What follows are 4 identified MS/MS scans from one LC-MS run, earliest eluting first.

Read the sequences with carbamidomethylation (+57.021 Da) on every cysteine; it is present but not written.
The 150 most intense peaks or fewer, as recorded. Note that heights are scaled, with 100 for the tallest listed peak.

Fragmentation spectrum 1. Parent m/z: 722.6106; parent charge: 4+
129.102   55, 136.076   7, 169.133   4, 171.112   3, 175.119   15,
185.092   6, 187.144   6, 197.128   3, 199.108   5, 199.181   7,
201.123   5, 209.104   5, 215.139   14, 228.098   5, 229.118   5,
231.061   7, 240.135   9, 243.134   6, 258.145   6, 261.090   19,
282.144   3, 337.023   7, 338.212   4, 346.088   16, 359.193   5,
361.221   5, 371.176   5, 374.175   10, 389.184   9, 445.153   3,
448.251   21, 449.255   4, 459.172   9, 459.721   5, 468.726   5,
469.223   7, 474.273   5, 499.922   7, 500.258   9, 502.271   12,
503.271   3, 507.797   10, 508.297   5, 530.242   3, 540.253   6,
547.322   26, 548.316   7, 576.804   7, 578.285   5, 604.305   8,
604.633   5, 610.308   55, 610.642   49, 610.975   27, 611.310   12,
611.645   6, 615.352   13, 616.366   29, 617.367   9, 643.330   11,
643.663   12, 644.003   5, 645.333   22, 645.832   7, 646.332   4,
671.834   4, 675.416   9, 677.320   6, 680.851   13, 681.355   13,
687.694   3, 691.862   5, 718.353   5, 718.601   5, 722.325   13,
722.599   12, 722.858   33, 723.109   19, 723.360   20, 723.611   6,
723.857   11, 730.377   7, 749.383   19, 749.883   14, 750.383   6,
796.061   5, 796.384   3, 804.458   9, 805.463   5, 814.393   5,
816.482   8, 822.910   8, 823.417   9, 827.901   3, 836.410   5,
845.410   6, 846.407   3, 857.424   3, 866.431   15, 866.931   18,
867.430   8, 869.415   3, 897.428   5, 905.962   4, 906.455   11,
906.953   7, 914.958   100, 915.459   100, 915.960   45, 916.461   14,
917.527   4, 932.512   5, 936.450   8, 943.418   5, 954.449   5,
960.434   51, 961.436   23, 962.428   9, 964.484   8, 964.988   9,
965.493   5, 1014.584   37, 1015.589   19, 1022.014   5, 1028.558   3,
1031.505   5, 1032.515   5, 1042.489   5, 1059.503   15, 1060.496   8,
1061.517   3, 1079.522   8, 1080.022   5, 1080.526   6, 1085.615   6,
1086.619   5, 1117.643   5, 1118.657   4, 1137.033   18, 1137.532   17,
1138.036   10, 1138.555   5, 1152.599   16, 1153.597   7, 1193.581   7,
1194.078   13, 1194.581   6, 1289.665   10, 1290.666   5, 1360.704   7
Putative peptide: KMEIIDDDVPSFHAHGYQEKVSSVR [almost certain, 98%]
Ion assignments: 136.08 is Y immonium; 169.13 is int. VP-CO; 175.12 is y1; 185.09 is int. PS; 197.13 is int. VP; 201.12 is int. ID-CO; 209.10 is int. HA; 215.14 is int. EI-CO; 229.12 is int. ID; 231.06 is int. DD; 240.14 is int. EK-H2O; 243.13 is int. EI; 258.15 is int. EK; 261.09 is int. ME; 338.21 is y6^2+; 346.09 is int. DDD; 361.22 is y3; 371.18 is b3-H2O; 374.18 is int. MEI; 389.18 is b3; 445.15 is int. DDDV; 448.25 is y4; 449.26 is y4 isotope; 459.17 is int. IDDD; 469.22 is int. PSFH; 474.27 is a4; 499.92 is y13^3+; 500.26 is y13^3+ isotope; 502.27 is b4; 503.27 is b4 isotope; 540.25 is int. PSFHA; 547.32 is y5; 576.80 is y10^2+; 610.31 is y16^3+; 610.64 is y16^3+ isotope; 610.98 is y16^3+ 2nd isotope; 611.31 is y16^3+ 3rd isotope; 615.35 is b5; 643.33 is y17^3+; 643.66 is y17^3+ isotope; 644.00 is y17^3+ 2nd isotope; 645.33 is y11^2+; 645.83 is y11^2+ isotope; 646.33 is y11^2+ 2nd isotope; 675.42 is y6; 677.32 is int. PSFHAH; 680.85 is y12^2+; 681.36 is y12^2+ isotope; 718.35 is prec-NH3^4+; 718.60 is prec-NH3^4+ isotope; 730.38 is b6; 749.38 is y13^2+; 749.88 is y13^2+ isotope; 750.38 is y13^2+ 2nd isotope; 796.06 is y21^3+; 804.46 is y7; 805.46 is y7 isotope; 814.39 is y14-NH3^2+; 822.91 is y14^2+; 823.42 is y14^2+ isotope; 845.41 is b7; 846.41 is b7 isotope; 857.42 is y15-H2O^2+; 866.43 is y15^2+; 866.93 is y15^2+ isotope; 867.43 is y15^2+ 2nd isotope; 905.96 is y16-H2O^2+; 906.46 is y16-NH3^2+; 906.95 is y16-NH3^2+ isotope; 914.96 is y16^2+; 915.46 is y16^2+ isotope; 915.96 is y16^2+ 2nd isotope; 916.46 is y16^2+ 3rd isotope; 932.51 is y8; 943.42 is b8-NH3; 960.43 is b8; 961.44 is b8 isotope; 964.48 is y17^2+; 964.99 is y17^2+ isotope; 965.49 is y17^2+ 2nd isotope; 1022.01 is y18^2+; 1031.51 is a9; 1032.52 is a9 isotope; 1042.49 is b18^2+; 1059.50 is b9; 1079.52 is y19^2+; 1080.02 is y19^2+ isotope; 1080.53 is y19^2+ 2nd isotope; 1137.03 is y20^2+; 1137.53 is y20^2+ isotope; 1138.04 is y20^2+ 2nd isotope; 1138.56 is b10-H2O; 1152.60 is y10; 1153.60 is y10 isotope; 1193.58 is y21^2+; 1194.08 is y21^2+ isotope; 1194.58 is y21^2+ 2nd isotope; 1289.67 is y11; 1290.67 is y11 isotope; 1360.70 is y12

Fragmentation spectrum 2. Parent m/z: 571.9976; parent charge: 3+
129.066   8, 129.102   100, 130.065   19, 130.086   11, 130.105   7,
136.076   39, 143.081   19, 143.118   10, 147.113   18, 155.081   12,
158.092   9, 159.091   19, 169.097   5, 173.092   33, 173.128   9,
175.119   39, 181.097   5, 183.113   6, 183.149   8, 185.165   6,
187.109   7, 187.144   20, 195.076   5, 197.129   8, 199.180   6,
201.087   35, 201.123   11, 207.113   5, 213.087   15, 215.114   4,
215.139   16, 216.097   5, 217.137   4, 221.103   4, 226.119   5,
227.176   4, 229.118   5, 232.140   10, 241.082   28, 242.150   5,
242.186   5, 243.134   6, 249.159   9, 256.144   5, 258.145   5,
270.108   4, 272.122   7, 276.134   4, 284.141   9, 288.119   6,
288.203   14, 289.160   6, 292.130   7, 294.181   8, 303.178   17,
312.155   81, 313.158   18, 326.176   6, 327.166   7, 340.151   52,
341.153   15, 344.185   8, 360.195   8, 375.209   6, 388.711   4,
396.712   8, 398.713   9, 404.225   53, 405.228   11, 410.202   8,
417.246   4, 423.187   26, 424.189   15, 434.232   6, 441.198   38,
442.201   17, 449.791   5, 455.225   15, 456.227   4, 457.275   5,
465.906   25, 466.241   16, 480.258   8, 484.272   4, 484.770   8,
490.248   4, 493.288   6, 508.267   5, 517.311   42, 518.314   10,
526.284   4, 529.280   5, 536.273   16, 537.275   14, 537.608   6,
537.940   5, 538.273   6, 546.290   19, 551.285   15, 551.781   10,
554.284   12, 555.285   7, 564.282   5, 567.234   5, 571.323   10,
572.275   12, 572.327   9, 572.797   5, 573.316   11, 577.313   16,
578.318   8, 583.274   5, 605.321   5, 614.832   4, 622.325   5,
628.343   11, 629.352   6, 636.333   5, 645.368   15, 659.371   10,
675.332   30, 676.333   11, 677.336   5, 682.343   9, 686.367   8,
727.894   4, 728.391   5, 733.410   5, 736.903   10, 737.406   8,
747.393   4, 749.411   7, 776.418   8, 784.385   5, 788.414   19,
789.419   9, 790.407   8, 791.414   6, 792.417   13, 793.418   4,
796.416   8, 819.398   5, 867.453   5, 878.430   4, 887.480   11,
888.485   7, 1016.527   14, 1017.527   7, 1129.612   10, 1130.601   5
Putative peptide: LKNTKIEVLEEELR [highly likely, 90%]
Ion assignments: 158.09 is y1-NH3; 175.12 is y1; 242.19 is b2; 288.20 is y2; 417.25 is y3; 457.28 is b4; 546.29 is y4; 675.33 is y5; 676.33 is y5 isotope; 677.34 is y5 2nd isotope; 727.89 is y12-H2O^2+; 728.39 is y12-NH3^2+; 736.90 is y12^2+; 737.41 is y12^2+ isotope; 788.41 is y6; 789.42 is y6 isotope; 887.48 is y7; 888.49 is y7 isotope; 1016.53 is y8; 1017.53 is y8 isotope; 1129.61 is y9

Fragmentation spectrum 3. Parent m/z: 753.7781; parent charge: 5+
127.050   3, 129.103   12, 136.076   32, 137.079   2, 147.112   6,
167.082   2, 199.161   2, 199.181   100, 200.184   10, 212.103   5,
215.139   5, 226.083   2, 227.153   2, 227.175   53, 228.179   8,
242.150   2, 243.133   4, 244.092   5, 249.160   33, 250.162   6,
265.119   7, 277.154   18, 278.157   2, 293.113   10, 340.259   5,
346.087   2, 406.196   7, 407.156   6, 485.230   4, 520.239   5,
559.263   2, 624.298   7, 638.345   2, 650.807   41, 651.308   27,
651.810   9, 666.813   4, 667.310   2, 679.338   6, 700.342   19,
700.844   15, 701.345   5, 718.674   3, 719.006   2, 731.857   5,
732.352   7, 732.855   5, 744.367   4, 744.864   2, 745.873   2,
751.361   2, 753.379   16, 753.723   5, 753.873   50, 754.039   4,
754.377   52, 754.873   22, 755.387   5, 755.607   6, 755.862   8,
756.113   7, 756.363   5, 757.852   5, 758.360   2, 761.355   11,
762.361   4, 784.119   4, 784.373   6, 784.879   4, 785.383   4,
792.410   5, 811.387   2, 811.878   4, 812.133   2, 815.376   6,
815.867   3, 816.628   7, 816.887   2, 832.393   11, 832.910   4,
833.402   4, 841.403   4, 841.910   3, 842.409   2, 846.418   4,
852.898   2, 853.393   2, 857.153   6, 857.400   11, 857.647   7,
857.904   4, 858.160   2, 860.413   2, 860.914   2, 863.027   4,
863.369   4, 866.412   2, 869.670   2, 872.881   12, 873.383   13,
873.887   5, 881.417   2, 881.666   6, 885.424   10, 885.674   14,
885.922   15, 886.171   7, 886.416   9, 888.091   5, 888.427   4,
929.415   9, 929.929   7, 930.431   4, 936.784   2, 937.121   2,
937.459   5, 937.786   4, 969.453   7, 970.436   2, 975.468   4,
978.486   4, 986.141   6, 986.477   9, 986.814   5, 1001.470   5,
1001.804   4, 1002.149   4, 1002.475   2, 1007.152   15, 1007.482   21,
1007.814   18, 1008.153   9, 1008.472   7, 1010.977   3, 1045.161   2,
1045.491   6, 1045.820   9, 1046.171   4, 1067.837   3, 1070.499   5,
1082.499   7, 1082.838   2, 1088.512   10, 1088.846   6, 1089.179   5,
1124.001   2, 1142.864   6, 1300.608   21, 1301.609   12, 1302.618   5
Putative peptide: IILYENPNFTGKKM[Oxidation]EIIDDDVPSFHAHGYQEK [almost certain, 99%]
Ion assignments: 129.10 is y1-H2O; 136.08 is Y immonium; 137.08 is Y immonium isotope; 147.11 is y1; 199.18 is a2; 200.18 is a2 isotope; 212.10 is int. NP; 215.14 is int. EI-CO; 226.08 is int. EN-H2O; 227.18 is b2; 228.18 is b2 isotope; 243.13 is int. EI; 244.09 is int. EN; 249.16 is int. LY-CO; 250.16 is int. LY-CO isotope; 265.12 is int. YE-CO; 277.15 is int. LY; 278.16 is int. LY isotope; 293.11 is int. YE; 340.26 is b3; 346.09 is int. DDD; 406.20 is int. LYE; 407.16 is int. YEN; 485.23 is y8^2+; 520.24 is int. LYEN; 624.30 is y5; 650.81 is y11^2+; 651.31 is y11^2+ isotope; 651.81 is y11^2+ 2nd isotope; 700.34 is y12^2+; 700.84 is y12^2+ isotope; 701.35 is y12^2+ 2nd isotope; 757.85 is y13^2+; 758.36 is y13^2+ isotope; 761.36 is y6; 762.36 is y6 isotope; 815.38 is y14^2+; 832.39 is y7; 833.40 is y7 isotope; 872.88 is y15^2+; 873.38 is y15^2+ isotope; 873.89 is y15^2+ 2nd isotope; 929.42 is y16^2+; 936.78 is y24^3+; 937.12 is y24^3+ isotope; 937.46 is y24^3+ 2nd isotope; 937.79 is y24^3+ 3rd isotope; 969.45 is y8; 978.49 is b25^3+; 1007.15 is y26^3+; 1007.48 is y26^3+ isotope; 1007.81 is y26^3+ 2nd isotope; 1008.15 is y26^3+ 3rd isotope; 1045.16 is y27^3+; 1045.49 is y27^3+ isotope; 1045.82 is y27^3+ 2nd isotope; 1124.00 is y19^2+; 1300.61 is y11; 1301.61 is y11 isotope; 1302.62 is y11 2nd isotope

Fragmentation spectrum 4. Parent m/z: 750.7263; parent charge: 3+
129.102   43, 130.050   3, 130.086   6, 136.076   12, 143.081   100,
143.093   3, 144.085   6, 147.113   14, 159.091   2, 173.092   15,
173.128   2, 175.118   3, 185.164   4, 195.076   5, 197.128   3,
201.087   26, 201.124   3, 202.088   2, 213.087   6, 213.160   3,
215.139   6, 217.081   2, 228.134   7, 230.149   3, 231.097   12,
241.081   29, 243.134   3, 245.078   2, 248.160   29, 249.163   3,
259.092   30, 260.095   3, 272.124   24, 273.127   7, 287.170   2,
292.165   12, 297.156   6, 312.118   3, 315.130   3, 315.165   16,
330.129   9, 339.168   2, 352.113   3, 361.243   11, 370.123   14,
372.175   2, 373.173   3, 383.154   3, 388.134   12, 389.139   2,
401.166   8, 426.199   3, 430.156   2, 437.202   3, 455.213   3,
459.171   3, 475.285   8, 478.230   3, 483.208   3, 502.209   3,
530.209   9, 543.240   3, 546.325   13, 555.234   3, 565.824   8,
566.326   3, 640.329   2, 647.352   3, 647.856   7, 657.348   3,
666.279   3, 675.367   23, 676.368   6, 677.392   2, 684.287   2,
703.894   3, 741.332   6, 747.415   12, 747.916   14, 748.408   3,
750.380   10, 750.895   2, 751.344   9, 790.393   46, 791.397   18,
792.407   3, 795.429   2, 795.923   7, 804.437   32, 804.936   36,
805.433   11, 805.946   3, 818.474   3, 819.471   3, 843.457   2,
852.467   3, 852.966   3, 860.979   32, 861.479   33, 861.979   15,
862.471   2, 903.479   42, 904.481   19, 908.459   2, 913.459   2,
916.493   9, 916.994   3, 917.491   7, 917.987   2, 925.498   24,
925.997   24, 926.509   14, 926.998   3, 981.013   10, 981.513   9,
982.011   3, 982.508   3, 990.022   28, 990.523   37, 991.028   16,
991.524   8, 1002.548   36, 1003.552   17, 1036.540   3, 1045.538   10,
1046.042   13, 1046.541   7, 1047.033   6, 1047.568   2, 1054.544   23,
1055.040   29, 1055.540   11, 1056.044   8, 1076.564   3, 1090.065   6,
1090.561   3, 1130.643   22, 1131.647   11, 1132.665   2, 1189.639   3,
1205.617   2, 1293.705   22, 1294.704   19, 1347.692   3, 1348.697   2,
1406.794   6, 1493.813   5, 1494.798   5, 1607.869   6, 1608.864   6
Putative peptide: AAEEEINSLYKVIDEANLTK [almost certain, 99%]
Ion assignments: 129.10 is y1-H2O; 130.09 is y1-NH3; 136.08 is Y immonium; 143.08 is b2; 144.09 is b2 isotope; 147.11 is y1; 173.09 is int. AE-CO; 173.13 is int. SL-CO; 185.16 is int. VI-CO; 197.13 is int. LT-H2O; 201.09 is int. AE; 201.12 is int. SL; 202.09 is int. AE isotope; 213.16 is int. VI; 215.14 is int. LT; 217.08 is int. DE-CO; 228.13 is int. IN; 230.15 is y2-H2O; 231.10 is int. EE-CO; 241.08 is int. EE-H2O; 243.13 is int. EI; 245.08 is int. DE; 248.16 is y2; 249.16 is y2 isotope; 259.09 is int. EE; 260.10 is int. EE isotope; 272.12 is b3; 273.13 is b3 isotope; 292.17 is int. YK; 297.16 is int. INS-H2O; 312.12 is int. AEE-H2O; 315.13 is int. EAN; 315.17 is int. INS; 330.13 is int. AEE; 361.24 is y3; 370.12 is int. EEE-H2O; 372.18 is int. EEI; 373.17 is a4; 383.15 is b4-H2O; 388.13 is int. EEE; 389.14 is int. EEE isotope; 401.17 is b4; 430.16 is int. DEAN; 459.17 is int. AEEE; 475.29 is y4; 478.23 is int. NSLY; 530.21 is b5; 546.33 is y5; 565.82 is y10^2+; 566.33 is y10^2+ isotope; 647.35 is y11^2+; 675.37 is y6; 676.37 is y6 isotope; 703.89 is y12^2+; 747.42 is y13^2+; 747.92 is y13^2+ isotope; 790.39 is y7; 791.40 is y7 isotope; 792.41 is y7 2nd isotope; 795.43 is y14-H2O^2+; 795.92 is y14-NH3^2+; 804.44 is y14^2+; 804.94 is y14^2+ isotope; 805.43 is y14^2+ 2nd isotope; 852.47 is y15-NH3^2+; 852.97 is y15-NH3^2+ isotope; 860.98 is y15^2+; 861.48 is y15^2+ isotope; 861.98 is y15^2+ 2nd isotope; 903.48 is y8; 904.48 is y8 isotope; 916.49 is y16-H2O^2+; 916.99 is y16-H2O^2+ isotope; 925.50 is y16^2+; 926.00 is y16^2+ isotope; 981.01 is y17-H2O^2+; 981.51 is y17-H2O^2+ isotope; 982.01 is y17-H2O^2+ 2nd isotope; 982.51 is y17-H2O^2+ 3rd isotope; 990.02 is y17^2+; 990.52 is y17^2+ isotope; 991.03 is y17^2+ 2nd isotope; 991.52 is y17^2+ 3rd isotope; 1002.55 is y9; 1003.55 is y9 isotope; 1045.54 is y18-H2O^2+; 1046.04 is y18-H2O^2+ isotope; 1046.54 is y18-H2O^2+ 2nd isotope; 1054.54 is y18^2+; 1055.04 is y18^2+ isotope; 1055.54 is y18^2+ 2nd isotope; 1056.04 is y18^2+ 3rd isotope; 1090.07 is y19^2+; 1090.56 is y19^2+ isotope; 1130.64 is y10; 1131.65 is y10 isotope; 1293.71 is y11; 1294.70 is y11 isotope; 1347.69 is b12; 1348.70 is b12 isotope; 1406.79 is y12; 1493.81 is y13; 1607.87 is y14; 1608.86 is y14 isotope

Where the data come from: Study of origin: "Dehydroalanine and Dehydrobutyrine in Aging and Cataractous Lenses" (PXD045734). Sample species: Homo sapiens. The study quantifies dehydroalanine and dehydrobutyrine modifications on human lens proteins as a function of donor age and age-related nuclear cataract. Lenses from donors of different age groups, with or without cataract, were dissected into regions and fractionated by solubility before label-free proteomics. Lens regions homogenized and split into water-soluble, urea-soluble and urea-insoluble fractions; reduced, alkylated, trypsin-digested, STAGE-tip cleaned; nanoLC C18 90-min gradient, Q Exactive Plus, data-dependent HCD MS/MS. The sample: material: lens fiber cells; extract: urea-insoluble fraction; lens region: cortex. The digesting enzyme was trypsin. The method of fragmentation was HCD.